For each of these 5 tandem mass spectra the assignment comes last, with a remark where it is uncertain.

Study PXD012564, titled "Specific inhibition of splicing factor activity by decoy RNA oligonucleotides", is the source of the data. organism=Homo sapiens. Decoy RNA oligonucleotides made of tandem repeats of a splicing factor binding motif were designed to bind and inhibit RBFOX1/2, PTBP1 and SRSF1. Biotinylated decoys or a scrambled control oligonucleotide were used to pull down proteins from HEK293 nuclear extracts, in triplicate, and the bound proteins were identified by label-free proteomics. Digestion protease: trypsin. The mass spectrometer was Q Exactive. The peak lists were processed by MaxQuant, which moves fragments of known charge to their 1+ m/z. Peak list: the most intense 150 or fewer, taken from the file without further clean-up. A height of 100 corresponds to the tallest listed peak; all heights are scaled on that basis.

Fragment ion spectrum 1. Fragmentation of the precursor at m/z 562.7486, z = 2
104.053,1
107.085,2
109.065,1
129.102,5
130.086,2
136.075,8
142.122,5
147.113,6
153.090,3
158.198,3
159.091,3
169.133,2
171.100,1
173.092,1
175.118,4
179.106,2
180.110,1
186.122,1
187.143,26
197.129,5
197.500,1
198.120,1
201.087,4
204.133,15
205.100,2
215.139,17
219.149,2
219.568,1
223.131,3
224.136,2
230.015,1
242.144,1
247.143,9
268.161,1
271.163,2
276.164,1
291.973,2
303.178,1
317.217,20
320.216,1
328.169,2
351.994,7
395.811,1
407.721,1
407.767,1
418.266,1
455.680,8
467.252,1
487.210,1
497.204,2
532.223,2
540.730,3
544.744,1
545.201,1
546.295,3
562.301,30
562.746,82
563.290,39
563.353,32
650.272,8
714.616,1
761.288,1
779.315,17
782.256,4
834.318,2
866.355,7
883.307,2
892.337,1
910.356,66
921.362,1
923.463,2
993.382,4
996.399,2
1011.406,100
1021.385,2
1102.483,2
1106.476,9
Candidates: none found

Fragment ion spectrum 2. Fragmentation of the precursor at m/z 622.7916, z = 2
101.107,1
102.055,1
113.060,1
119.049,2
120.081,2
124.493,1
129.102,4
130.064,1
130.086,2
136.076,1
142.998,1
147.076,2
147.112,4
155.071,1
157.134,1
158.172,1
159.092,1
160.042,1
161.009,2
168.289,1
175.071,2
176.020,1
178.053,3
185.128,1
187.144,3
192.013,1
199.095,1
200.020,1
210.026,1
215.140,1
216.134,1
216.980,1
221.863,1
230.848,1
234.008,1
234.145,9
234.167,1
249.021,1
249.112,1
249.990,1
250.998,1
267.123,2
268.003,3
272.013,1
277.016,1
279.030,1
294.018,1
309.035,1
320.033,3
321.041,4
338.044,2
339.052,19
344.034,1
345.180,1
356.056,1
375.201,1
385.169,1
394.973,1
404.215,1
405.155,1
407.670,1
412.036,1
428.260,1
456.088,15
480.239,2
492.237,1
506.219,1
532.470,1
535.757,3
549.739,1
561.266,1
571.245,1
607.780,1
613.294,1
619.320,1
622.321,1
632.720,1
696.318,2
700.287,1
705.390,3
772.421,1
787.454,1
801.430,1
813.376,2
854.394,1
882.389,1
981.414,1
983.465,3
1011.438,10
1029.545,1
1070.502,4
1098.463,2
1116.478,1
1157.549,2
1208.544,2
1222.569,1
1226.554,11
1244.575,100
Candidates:
- SSSGLLEWESK, carrying a sodium ion in place of a proton (+21.982 Da) at an undetermined site: 0.90
Assignments: immonium K (101.11), immonium E (102.06), y1-18 (129.10), y1-17 (130.09), a2 (147.08), y1 (147.11), immonium W (159.09), b2 (175.07), y2-18 (216.13), y2 (234.15), y3 (385.17), y8(2+) (492.24), y9(2+) (535.76), y4 (571.25), y5 (700.29), y6 (813.38), y8 (983.47), b9 (1011.44), y9 (1070.50), b10 (1098.46), y10 (1157.55), precursor (1244.58)

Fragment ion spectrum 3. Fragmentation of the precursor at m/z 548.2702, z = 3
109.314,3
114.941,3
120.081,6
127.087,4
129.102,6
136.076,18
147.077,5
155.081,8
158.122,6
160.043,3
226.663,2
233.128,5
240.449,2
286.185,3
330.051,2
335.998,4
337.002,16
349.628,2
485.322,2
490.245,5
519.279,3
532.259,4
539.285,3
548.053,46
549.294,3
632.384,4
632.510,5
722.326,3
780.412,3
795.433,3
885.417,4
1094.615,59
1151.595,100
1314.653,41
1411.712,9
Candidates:
- SSGPYGGGGQYFAKPR(me): 0.30
- SSGPYGGGGQYFAK(me)PR: 0.10
Localization is not certain.
Assignments for the leading candidate: immonium F (120.08), int GP-28 (127.09), immonium Y (136.08), a2 (147.08), int GP (155.08), y2 (286.19), y4 (485.32), y14(3+) (490.25), y9(2+) (519.28), y10-17(2+) (539.29), y5 (632.38), y11 (1151.60), y12 (1314.65), y13 (1411.71)

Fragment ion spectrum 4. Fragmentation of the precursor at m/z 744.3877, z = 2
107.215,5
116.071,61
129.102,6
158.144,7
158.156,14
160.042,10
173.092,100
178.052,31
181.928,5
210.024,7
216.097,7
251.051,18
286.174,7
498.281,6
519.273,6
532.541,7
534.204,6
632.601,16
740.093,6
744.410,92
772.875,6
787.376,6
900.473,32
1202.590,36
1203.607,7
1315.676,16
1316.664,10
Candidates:
- KLASQGDSISSQLGP: 0.90
Bonds covered: 4 of 14 | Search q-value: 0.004 | Termini: one end was not made by the enzyme
Assignments: y1 (116.07), y2 (173.09), int SQ (216.10), y3 (286.17), b9 (900.47), b12 (1202.59), b13 (1315.68)

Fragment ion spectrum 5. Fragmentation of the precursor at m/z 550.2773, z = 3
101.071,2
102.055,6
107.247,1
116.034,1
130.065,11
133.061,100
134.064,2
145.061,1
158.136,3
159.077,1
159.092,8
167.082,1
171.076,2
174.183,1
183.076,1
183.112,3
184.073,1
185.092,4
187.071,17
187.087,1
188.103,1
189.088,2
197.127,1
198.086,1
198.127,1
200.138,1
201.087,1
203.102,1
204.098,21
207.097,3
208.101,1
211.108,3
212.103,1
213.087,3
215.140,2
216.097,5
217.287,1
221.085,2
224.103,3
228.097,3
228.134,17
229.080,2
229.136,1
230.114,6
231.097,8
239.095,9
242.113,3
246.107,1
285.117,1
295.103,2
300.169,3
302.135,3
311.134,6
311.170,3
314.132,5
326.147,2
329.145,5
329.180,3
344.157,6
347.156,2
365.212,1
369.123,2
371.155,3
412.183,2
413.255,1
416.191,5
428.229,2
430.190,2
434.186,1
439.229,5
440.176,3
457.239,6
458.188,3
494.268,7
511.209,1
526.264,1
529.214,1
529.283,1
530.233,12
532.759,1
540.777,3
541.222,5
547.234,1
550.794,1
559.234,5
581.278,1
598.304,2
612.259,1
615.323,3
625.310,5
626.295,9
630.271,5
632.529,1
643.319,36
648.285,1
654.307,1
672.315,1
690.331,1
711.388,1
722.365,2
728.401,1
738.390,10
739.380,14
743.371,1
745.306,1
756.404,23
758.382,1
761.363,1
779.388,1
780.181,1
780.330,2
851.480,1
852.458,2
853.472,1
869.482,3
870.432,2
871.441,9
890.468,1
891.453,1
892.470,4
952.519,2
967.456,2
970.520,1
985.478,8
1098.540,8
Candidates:
- INTQWLLTSGTTEAN: 0.99
Bonds covered: 10 of 14 | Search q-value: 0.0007 | Termini: one end was not made by the enzyme
Assignments: immonium Q (101.07), immonium E (102.06), y1-17 (116.03), y1 (133.06), y1 M+1 (134.06), int SG (145.06), int GT (159.08), immonium W (159.09), int TS-18 (171.08), int EA-18 (183.08), int TT-18 (185.09), y2-17 (187.07), int NT-28 (188.10), int TS (189.09), int LT-18 (197.13), int NT-18 (198.09), a2 (200.14), int EA (201.09), int TT (203.10), y2 (204.10), b2-17 (211.11), int TQ-18 (212.10), int TE-18 (213.09), int LT (215.14), int NT (216.10), int TSG-18 (228.10), b2 (228.13), b2 M+1 (229.14), int TQ (230.11), int TE (231.10), int TSG (246.11), int WL (300.17), int TEA (302.14), b3-18 (311.17), int NTQ-18 (326.15), b3 (329.18), int NTQ (344.16), int TSGT (347.16), int WLL (413.26), int TQW (416.19), int QWL (428.23), y4 (434.19), b4-18 (439.23), b4 (457.24), int NTQW (530.23), a5 (615.32), b5-18 (625.31), b5-17 (626.30), b5 (643.32), b6-18 (738.39), b6-17 (739.38), b6 (756.40), y8 (780.33), b7-18 (851.48), b7-17 (852.46), b7 (869.48), b8-18 (952.52), b8 (970.52)